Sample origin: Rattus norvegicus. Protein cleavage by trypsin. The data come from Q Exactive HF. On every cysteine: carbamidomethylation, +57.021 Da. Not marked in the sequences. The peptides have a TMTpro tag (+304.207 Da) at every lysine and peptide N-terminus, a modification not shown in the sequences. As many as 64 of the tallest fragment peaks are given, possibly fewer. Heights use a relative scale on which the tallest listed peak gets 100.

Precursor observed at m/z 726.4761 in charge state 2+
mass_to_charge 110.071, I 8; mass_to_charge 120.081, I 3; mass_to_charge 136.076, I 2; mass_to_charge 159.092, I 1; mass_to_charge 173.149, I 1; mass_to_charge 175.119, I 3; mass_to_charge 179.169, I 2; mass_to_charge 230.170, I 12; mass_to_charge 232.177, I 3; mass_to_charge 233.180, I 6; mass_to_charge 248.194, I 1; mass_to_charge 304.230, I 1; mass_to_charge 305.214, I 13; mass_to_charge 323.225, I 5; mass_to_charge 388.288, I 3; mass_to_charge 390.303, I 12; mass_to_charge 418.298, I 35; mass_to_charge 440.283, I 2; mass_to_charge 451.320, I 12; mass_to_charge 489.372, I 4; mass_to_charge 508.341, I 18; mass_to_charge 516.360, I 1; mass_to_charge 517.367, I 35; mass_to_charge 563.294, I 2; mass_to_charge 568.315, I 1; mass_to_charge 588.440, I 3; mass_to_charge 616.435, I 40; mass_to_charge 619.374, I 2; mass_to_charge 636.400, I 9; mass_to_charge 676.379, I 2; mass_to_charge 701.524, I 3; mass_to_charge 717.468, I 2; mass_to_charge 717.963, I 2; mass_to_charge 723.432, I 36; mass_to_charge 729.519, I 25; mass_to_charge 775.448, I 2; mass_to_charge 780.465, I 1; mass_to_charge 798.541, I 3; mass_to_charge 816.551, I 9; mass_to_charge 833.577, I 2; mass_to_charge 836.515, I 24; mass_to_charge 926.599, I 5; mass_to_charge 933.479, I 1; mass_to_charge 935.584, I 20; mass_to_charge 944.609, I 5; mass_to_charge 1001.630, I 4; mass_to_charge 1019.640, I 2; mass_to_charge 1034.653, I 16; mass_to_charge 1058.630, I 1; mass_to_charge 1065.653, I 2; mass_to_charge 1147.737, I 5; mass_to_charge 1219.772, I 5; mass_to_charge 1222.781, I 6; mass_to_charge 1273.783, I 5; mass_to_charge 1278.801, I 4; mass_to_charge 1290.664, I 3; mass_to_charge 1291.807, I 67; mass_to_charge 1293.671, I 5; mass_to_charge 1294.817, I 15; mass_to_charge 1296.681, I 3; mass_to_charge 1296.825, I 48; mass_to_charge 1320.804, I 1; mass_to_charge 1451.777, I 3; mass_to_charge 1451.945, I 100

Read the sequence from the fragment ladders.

With a charge of 2+, the precursor at m/z 726.4761 amounts to 1450.938 Da as a neutral molecule.

y series | from C-terminus | start H2O + H+ (19.018):
y1 451.320: +432.302 = K(+304.21)
y2 508.341: +57.021 = G
y3 636.400: +128.059 = Q
y4 723.432: +87.032 = S
y5 836.515: +113.083 = L/I
y6 935.584: +99.069 = V
y7 1034.653: +99.069 = V
Delta mass, final y ion to intact peptide (MH+): 417.29 = L/I with the terminal +304.21

Starting from a proton (1.007), the b series reads from the N-terminus:
b1 418.298: +417.291 = L/I with the terminal +304.21
b2 517.367: +99.069 = V
b3 616.435: +99.068 = V
b4 729.519: +113.084 = L/I
b5 816.551: +87.032 = S
b6 944.609: +128.058 = Q
b7 1001.630: +57.021 = G
Going from the last b ion to the whole peptide (MH+ minus water): 432.30 = K(+304.21)

The peptide matched here is LVVISQGK; its mass is calculated as 1450.937 Da. These steps cannot tell L from I.

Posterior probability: 0.99
Matched peaks:
305.21 → whole tag
390.30 → a1
418.30 → b1
451.32 → y1
489.37 → a2
508.34 → y2
517.37 → b2
588.44 → a3
616.44 → b3
619.37 → y3-NH3
636.40 → y3
701.52 → a4
717.47 → parent-H2O++
717.96 → parent-NH3++
723.43 → y4
729.52 → b4
798.54 → b5-H2O
816.55 → b5
836.52 → y5
926.60 → b6-H2O
935.58 → y6
944.61 → b6
1001.63 → b7
1034.65 → y7
1451.95 → parent